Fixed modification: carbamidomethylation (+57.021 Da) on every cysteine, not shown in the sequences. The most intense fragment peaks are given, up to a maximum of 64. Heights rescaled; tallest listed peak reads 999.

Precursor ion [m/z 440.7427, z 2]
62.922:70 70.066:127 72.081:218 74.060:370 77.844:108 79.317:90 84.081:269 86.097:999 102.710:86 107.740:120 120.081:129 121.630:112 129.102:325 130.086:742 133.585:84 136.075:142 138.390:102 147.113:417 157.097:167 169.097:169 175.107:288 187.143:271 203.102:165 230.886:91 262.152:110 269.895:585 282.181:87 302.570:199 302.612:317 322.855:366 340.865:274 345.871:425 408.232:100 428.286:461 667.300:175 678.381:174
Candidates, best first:
* TTSYPAIK, high
PTMs: none | Chemical formula: C40H65N9O13 | Monoisotopic mass: 879.4702 Da | Error: +0.8 ppm | Explained intensity: 53% | Cleavages seen: 3 of 7 | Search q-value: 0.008 | Taxon: Aspergillus brasiliensis
Matched peaks:
| m/z | ion |
|---|---|
| 70.066 | immonium P |
| 74.060 | a(1)+ |
| 84.081 | immonium K-NH3 |
| 86.097 | immonium L/I |
| 129.102 | y(1)-H2O+ |
| 130.086 | y(1)-NH3+ |
| 136.075 | immonium Y |
| 147.113 | y(1)+ |
| 169.097 | PA internal |
| 175.107 | a(2)+ |
| 203.102 | b(2)+ |
| 282.181 | PAI internal |
| 428.286 | y(4)+ |
| 678.381 | y(6)+ |

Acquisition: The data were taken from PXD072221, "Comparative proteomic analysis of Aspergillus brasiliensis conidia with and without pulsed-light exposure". Source organism: Aspergillus brasiliensis CBS 101740. Experimental condition: strain: CBS 101740; material: conidia; treatment: untreated control; dose: 0 J/cm2. The proteins were cleaved with trypsin. Data were collected on Q Exactive HF.